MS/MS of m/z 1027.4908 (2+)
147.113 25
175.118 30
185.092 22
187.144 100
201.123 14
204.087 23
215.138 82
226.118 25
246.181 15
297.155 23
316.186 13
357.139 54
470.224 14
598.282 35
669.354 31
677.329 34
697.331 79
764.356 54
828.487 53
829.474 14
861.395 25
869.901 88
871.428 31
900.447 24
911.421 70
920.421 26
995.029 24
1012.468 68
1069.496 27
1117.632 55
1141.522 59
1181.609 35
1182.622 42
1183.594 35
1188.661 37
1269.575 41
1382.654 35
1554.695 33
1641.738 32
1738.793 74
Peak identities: 147.113 [y1 +K], 246.181 [y2 +V], 677.329 [y6], 764.356 [y7 +S], 911.421 [y8 +F], 1012.468 [y9 +T], 1141.522 [y10 +E], 1269.575 [y11 +Q], 1382.654 [y12 +L], 1554.695 [y14 +GD], 1641.738 [y15 +S], 1738.793 [y16 +P], 869.901 [y16++], 920.421 [y17++ +T], 215.138 [b2 +TL], 316.186 [b3 +T], 861.395 [y16-NH3++], 187.144 [a2], 185.092 [internal PS], 357.139 [internal PSGD], 470.224 [internal PSGDL], 598.282 [internal PSGDLQ]
Sequences that fit: {"TLTPSGDLQETFSGMDQVK": "near certain"}
Modified residues: none
Calculated monoisotopic mass: 2052.9674 Da
Mass error: -0.2 ppm
Bonds covered: 13 of 18
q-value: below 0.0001
Protein: Presequence protease, mitochondrial (Pitrm1, Q8K411)
Order not shown by the fragments: T1-L2, G6-D7, G14-Q17

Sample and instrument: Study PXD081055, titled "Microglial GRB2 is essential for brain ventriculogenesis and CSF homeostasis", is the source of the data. The sample is from Mus musculus. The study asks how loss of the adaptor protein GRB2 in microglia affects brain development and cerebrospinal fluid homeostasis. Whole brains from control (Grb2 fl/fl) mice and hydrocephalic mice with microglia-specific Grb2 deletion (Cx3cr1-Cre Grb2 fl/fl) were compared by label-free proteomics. Proteins were proteolysed with trypsin. The fragmentation method was HCD, and the measurements were made on Q Exactive Plus.